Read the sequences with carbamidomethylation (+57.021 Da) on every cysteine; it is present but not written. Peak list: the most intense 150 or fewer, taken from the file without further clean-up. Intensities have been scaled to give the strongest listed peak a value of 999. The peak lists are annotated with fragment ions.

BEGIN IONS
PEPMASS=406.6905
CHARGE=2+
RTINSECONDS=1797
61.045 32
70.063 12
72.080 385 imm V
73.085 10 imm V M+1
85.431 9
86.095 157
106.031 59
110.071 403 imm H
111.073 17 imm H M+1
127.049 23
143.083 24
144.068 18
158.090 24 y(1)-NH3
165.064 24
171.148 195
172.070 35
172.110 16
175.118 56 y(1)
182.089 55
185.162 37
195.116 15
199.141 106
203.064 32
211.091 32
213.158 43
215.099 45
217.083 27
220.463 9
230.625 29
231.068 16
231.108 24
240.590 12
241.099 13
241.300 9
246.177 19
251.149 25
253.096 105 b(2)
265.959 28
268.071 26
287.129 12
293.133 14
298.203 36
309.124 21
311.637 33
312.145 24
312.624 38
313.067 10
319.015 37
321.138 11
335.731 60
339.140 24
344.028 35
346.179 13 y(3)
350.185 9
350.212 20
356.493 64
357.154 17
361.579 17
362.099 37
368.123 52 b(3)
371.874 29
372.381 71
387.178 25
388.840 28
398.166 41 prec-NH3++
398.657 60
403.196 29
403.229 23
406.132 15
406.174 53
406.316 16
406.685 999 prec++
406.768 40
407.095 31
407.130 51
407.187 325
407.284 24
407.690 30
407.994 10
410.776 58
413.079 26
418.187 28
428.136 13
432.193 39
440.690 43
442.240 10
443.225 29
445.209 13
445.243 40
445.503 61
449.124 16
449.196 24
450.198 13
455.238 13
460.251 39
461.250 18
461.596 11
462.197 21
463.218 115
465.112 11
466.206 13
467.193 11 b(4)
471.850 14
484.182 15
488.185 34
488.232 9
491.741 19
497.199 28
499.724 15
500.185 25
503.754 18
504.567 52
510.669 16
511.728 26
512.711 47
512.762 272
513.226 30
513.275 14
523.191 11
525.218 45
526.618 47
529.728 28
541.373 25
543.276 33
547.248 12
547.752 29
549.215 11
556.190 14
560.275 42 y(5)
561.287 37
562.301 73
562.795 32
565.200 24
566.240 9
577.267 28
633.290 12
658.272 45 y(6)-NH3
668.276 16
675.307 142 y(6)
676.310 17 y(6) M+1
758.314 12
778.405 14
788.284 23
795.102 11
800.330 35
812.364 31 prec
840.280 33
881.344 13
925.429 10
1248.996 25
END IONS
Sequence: HDDVNGR (long shot, 35%)
Observed mass: 811.366 Da

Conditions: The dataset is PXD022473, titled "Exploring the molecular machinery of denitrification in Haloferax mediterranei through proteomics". The origin of the sample is Haloferax mediterranei ATCC 33500. Sample details: strain: R-4 (ATCC 33500); material: membrane fraction (detergent micelles); genotype: wild type; treatment: anaerobic with 50 mM nitrate (denitrifying); time: 6 days anaerobic incubation; medium: 20% salt water with 0.5% yeast extract; extract: Triton X-100 solubilised membrane proteins; method: reversed-phase peptide LC, positive ESI QTOF, Auto MS/MS. Digested with trypsin. The fragmentation method was CID.